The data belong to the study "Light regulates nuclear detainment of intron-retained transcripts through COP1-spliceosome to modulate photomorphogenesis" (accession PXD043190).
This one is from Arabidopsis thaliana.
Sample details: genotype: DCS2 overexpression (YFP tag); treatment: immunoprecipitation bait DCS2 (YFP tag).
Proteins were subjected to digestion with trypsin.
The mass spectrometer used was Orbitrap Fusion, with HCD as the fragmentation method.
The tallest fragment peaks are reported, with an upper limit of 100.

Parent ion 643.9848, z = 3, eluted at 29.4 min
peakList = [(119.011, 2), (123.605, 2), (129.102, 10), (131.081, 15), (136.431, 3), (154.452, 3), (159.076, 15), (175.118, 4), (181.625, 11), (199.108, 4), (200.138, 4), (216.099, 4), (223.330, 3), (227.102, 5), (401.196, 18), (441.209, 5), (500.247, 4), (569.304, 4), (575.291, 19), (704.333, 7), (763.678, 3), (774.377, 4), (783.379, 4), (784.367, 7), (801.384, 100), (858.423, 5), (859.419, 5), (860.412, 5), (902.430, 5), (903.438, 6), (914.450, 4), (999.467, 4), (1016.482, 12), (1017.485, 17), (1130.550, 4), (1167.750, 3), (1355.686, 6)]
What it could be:
1. SAGTMKPTQNLPEGQQSR (very strong)
Modifications: none | Formula: C78H132N26O29S | Monoisotopic mass: 1928.9374 Da | Mass error: -2.5 ppm | Explained intensity: 71% | Backbone bonds with an ion: 9 of 17 | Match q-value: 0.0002 | Organism: Arabidopsis thaliana | Observed mass: 1928.933 Da
Peak identities: y7 (801.38) | y5 (575.29) | y7 2+ (401.20) | b2 (159.08) | a2 (131.08) | b10 (1016.48) | y6 (704.33) | y7-NH3 (784.37) | b9 isotope (903.44) | b9 (902.43) | internal-PE (227.10) | internal-PTQN (441.21) | internal-PT (199.11) | b10-NH3 (999.47) | y7-H2O (783.38) | y1 (175.12) | b3 (216.10) | b8 (774.38)